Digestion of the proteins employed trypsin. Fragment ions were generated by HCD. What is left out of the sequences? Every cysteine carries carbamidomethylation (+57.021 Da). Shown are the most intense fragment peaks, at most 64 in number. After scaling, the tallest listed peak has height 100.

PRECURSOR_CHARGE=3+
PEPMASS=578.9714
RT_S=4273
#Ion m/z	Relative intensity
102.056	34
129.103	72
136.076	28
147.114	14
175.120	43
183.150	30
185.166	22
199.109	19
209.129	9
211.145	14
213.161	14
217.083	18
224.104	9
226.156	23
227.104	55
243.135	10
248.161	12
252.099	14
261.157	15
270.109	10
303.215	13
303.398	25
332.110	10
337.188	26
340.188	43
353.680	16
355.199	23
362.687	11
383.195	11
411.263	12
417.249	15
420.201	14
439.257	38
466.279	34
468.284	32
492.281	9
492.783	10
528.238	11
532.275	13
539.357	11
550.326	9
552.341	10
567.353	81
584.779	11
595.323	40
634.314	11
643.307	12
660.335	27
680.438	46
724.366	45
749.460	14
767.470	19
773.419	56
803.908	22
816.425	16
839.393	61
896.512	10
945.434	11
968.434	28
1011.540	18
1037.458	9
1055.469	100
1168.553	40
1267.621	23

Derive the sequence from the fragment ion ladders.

The precursor at m/z 578.9714 with charge 3+ has a neutral mass of 1733.892 Da.

y-ion series, C-terminus onward, starting at 19.018 (water plus a proton):
y1 175.120: +156.102 = R
y2 303.215: +128.095 = K
y3 466.279: +163.064 = Y
y4 595.323: +129.044 = E
y5 724.366: +129.043 = E
y6 839.393: +115.027 = D
y7 968.434: +129.041 = E
y8 1055.469: +87.035 = S
y9 1168.553: +113.084 = L/I
y10 1267.621: +99.068 = V
Step from the final y ion to the whole peptide (MH+): 467.28 = an unresolved gap

Take a proton (1.007) as the start and read the b series from the N-terminus:
b2 226.156: +225.149 = perhaps K + P (order unknown)
b3 355.199: +129.043 = E
b4 468.284: +113.085 = L/I
b5 567.353: +99.069 = V
b6 680.438: +113.085 = L/I
b7 767.470: +87.032 = S
b8 896.512: +129.042 = E
b9 1011.540: +115.028 = D

Putting the steps together: [225.149]ELVLSEDEEYKR. This is not a full sequence. I and L are not distinguished.

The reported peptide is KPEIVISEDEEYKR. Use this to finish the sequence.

KP weighs 225.148, for the gap of 225.149.
The whole peptide comes to 1733.884 Da, against 1733.892 measured.

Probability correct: 0.99
Ion assignments:
  102.056 imm(E)
  136.076 imm(Y)
  175.120 y1
  185.166 int. IV-CO
  199.109 int. PE-CO
  209.129 b2-NH3
  213.161 int. IV
  217.083 int. SE
  226.156 b2
  227.104 int. PE
  243.135 int. EI
  303.215 y2
  332.110 int. SED
  337.188 b3-H2O
  340.188 int. PEI
  353.680 y5-H2O++
  355.199 b3
  362.687 y5++
  420.201 y6++
  439.257 int. PEIV
  466.279 y3
  468.284 b4
  528.238 y8++
  539.357 a5
  550.326 b5-NH3
  552.341 int. PEIVI
  567.353 b5
  584.779 y9++
  595.323 y4
  634.314 y10++
  680.438 b6
  724.366 y5
  749.460 b7-H2O
  767.470 b7
  803.908 y13++
  839.393 y6
  896.512 b8
  968.434 y7
  1011.540 b9
  1037.458 y8-H2O
  1055.469 y8
  1168.553 y9
  1267.621 y10
Likely interfering peptide: DGPILQDGVNK [z=2] - y1 147.114, y2 261.157, b3 270.109, b4 383.195, y4 417.249, y5 532.275, y6 660.335, y7 773.419